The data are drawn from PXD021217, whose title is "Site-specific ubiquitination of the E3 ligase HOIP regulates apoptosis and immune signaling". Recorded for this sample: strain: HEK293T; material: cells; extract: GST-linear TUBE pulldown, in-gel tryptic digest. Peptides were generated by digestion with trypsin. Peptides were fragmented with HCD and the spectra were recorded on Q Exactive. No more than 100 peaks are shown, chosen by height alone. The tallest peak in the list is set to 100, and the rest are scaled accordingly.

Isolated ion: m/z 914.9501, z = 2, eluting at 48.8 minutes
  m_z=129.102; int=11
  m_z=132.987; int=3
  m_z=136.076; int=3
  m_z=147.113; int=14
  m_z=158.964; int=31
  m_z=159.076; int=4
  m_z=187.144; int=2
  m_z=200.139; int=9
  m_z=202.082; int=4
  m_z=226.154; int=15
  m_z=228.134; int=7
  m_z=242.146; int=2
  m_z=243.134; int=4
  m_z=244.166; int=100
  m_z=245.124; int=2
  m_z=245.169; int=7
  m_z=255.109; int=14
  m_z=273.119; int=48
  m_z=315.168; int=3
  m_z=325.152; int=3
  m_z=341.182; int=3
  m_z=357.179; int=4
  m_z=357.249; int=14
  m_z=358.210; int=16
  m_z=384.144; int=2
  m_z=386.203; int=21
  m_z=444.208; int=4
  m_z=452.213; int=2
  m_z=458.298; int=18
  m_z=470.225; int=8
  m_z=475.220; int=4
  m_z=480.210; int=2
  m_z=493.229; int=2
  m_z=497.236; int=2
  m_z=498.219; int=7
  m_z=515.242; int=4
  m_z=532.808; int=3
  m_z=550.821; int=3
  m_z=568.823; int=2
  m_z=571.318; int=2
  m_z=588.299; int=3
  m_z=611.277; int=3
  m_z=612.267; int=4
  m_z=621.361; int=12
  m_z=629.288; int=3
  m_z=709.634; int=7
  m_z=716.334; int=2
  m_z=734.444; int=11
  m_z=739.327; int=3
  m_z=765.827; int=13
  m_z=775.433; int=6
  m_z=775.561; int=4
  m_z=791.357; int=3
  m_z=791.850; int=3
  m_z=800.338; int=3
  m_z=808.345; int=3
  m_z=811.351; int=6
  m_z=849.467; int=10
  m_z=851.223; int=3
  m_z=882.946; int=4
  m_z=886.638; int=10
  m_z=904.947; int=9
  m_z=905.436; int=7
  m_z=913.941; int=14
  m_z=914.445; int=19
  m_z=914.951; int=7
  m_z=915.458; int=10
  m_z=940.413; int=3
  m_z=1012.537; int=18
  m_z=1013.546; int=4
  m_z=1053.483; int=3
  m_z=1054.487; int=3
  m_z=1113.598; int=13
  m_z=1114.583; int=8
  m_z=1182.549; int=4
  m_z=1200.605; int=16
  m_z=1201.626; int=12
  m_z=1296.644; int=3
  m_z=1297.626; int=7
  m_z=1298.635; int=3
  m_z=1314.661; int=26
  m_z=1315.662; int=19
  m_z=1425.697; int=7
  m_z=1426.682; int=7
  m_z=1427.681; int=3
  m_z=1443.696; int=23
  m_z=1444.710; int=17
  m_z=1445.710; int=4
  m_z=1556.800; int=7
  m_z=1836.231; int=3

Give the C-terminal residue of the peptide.
The residue is lysine (K).

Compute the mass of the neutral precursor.
First m/z − 1.00728, then × 2: 1827.886 Da.

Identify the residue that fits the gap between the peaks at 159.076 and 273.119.
The gap comes to 114.043. The residue that fits is asparagine (N), residue mass 114.043.

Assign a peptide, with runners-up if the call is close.
ASNLENSTYDLYTIPK - 99%

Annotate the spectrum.
244.166: y2
273.119: b3
1314.661: y11
1443.696: y12
386.203: b4
1315.662: y11 M+1
458.298: y4
1012.537: y8
1444.710: y12 M+1
1200.605: y10
358.210: a4
226.154: y2-H2O
357.249: y3
147.113: y1
255.109: b3-H2O
1113.598: y9
621.361: y5
734.444: y6
129.102: y1-H2O
849.467: y7
915.458: prec^2 M+1
200.139: int NL-CO
228.134: int NL
1297.626: y11-NH3
498.219: b5-NH3
1556.800: y13
914.951: prec^2
1426.682: y12-NH3
245.169: y2 M+1
1425.697: y12-H2O
357.179: int NLE
202.082: int SN
612.267: b6-NH3
1013.546: y8 M+1
243.134: int LE
159.076: b2
1445.710: y12 M+2
515.242: b5
444.208: int SNLE
1296.644: y11-H2O
315.168: int SNL
611.277: b6-H2O
1427.681: y12-NH3 M+1
1298.635: y11-NH3 M+1
136.076: imm. Y
629.288: b6
800.338: b8-NH3
245.124: a3
493.229: int TYDL
497.236: b5-H2O

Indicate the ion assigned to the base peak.
m/z 244.166 is identified as y2, representing the last 2 residues (PK), charge 1+.

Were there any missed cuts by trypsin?
None present.

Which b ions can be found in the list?
b2, b3, b4, b5 and b6.

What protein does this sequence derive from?
Coatomer subunit alpha (COPA, P53621), residues 383 to 398.